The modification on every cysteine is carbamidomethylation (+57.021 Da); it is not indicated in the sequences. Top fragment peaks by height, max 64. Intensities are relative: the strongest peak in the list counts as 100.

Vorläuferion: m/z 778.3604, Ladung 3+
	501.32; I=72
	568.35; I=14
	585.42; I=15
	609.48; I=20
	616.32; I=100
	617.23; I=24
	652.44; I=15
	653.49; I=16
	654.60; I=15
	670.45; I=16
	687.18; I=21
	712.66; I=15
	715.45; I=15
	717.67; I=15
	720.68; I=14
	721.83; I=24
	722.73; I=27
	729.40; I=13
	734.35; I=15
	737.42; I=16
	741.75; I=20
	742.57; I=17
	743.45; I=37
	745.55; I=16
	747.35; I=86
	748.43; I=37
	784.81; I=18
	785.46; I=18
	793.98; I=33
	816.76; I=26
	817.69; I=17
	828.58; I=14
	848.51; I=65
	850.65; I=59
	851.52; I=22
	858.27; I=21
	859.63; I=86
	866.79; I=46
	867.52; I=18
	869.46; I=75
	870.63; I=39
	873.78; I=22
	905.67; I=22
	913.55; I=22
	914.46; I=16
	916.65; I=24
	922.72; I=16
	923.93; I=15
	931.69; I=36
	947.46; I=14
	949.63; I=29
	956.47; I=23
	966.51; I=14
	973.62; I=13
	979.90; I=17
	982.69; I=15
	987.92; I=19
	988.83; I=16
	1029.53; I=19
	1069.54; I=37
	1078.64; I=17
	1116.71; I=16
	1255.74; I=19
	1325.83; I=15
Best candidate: GLGEMNPEQLWETTMDPQTR - probable, 90%
Molecular formula: C98H153N27O35S2 | Intensity explained: 48% | Bonds covered: 10 of 19 | Protein's organism: Mesomycoplasma hyopneumoniae | Precursor neutral mass: 2332.059 Da | Residues the ladder does not order: G1-N6, P7-Q9, P17-Q18, T19-R20
Labelled peaks:
501.32: y4
616.32: y5
617.23: y5 M+1
729.40: y6-H2O
734.35: b13-H2O²⁺
743.45: b13²⁺
747.35: y6
748.43: y6 M+1
793.98: b14²⁺
848.51: y7
850.65: b15-H2O²⁺
859.63: b15²⁺
866.79: y14²⁺
949.63: y8
956.47: b9
1029.53: b18²⁺
1069.54: b10
1078.64: y9
1255.74: b11

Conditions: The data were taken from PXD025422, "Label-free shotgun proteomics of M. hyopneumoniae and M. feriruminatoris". Organisms in this study: Mesomycoplasma hyopneumoniae 232 and Mycoplasma feriruminatoris. The sample: strain: 232; material: cells; medium: Hayflick medium without glucose with 0.5% sodium pyruvate; time: 48 h growth. For digestion, trypsin was used. Instrument: LTQ Orbitrap Velos, CID. Low-resolution MS/MS; allow 0.5 m/z on fragment masses.